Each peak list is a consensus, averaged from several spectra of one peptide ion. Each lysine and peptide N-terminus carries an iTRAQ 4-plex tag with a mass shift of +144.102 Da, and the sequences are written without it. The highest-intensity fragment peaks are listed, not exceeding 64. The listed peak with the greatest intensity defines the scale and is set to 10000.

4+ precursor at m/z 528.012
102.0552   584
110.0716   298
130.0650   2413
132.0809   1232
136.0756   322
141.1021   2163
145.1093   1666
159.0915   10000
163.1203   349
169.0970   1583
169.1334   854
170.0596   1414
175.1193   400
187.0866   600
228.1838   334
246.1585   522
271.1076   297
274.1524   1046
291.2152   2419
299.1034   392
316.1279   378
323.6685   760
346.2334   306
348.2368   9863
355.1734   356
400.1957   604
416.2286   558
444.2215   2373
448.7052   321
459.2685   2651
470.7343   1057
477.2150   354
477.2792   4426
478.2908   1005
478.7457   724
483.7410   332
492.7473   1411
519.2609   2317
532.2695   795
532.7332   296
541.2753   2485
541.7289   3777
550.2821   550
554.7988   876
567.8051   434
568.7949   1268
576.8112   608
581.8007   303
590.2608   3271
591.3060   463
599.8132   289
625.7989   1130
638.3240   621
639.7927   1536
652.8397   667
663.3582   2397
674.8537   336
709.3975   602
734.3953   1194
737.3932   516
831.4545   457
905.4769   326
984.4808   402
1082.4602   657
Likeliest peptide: ETS(+79.97)PTRGEPVPAWEGK
Conf.: 0.70
Alternative assignments: ET(+79.97)SPTRGEPVPAWEGK 0.15; ETSPT(+79.97)RGEPVPAWEGK 0.15
The doubt is over which residue is modified.
Source protein: Microtubule-associated protein 1A (Map1a, Q9QYR6)
What each peak is (top candidate):
102.0552,imm(E)
141.1021,PA-CO internal
145.1093,cleaved tag
159.0915,imm(W)
169.0970,PA internal
246.1585,a1+
274.1524,b1+
291.2152,y1+
316.1279,WE internal
323.6685,y4-NH3++
348.2368,y2+
355.1734,PAW internal
416.2286,y6++
444.2215,b3-H3PO4+
448.7052,b6++
459.2685,y3-H2O+
477.2150,b7++
477.2792,y3+
478.2908,y3+ M+1
492.7473,b8-H3PO4++
532.7332,b8-H2O++
541.2753,b4-H3PO4+
590.2608,b9++
638.3240,PTRGEP internal
639.7927,b10++
663.3582,y4+
674.8537,b12-H3PO4++
734.3953,y5+
831.4545,y6+
984.4808,b8-H3PO4+
1082.4602,b8+

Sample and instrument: Taxonomy: Mus musculus. Ion dissociation was performed by HCD.